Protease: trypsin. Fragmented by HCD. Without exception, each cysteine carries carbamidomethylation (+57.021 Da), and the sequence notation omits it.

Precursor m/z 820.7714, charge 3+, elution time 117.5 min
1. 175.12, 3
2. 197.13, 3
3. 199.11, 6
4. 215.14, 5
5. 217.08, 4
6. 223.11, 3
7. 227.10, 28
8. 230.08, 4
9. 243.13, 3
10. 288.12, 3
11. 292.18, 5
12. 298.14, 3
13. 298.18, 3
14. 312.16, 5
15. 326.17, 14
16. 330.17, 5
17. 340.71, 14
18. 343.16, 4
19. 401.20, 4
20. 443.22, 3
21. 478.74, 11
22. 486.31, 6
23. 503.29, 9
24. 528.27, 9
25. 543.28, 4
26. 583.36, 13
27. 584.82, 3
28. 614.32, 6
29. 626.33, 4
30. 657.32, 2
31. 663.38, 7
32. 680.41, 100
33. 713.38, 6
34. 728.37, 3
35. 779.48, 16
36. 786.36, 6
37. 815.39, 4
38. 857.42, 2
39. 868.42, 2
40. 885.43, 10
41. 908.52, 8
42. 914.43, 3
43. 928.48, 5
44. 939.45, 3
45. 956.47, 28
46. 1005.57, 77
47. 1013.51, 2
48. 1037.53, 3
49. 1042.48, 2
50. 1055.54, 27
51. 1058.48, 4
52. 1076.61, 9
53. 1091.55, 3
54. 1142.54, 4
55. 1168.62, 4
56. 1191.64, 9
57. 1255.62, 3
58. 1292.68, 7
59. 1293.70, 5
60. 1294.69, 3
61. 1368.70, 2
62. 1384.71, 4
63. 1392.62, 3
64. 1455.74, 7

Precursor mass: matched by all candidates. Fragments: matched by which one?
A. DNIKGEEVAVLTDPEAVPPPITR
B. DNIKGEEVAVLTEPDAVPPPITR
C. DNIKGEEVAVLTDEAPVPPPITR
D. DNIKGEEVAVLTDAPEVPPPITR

Selected: D, DNIKGEEVAVLTDAPEVPPPITR.

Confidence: confident
Peak annotations:
y1 175.12
int(VP) 197.13
int(PE-CO) 199.11
int(LT) 215.14
int(TD) 217.08
int(PE) 227.10
b2 230.08
int(TDA) 288.12
y5^2 292.18
int(APE) 298.14
int(LTD-H2O) 312.16
int(PEV) 326.17
int(LTD) 330.17
y6^2 340.71
b3 343.16
int(LTDA) 401.20
b8^2 443.22
b9^2 478.74
y4 486.31
y9^2 503.29
b5 528.27
y5 583.36
b11^2 584.82
b12-H2O^2 626.33
b6 657.32
y6-NH3 663.38
y6 680.41
b14^2 728.37
y7 779.48
b7 786.36
b8 885.43
y8 908.52
a9 928.48
b9-NH3 939.45
b9 956.47
y9 1005.57
b10-H2O 1037.53
b10 1055.54
y10 1076.61
b11 1168.62
y11 1191.64
y12 1292.68
b13 1384.71
b14 1455.74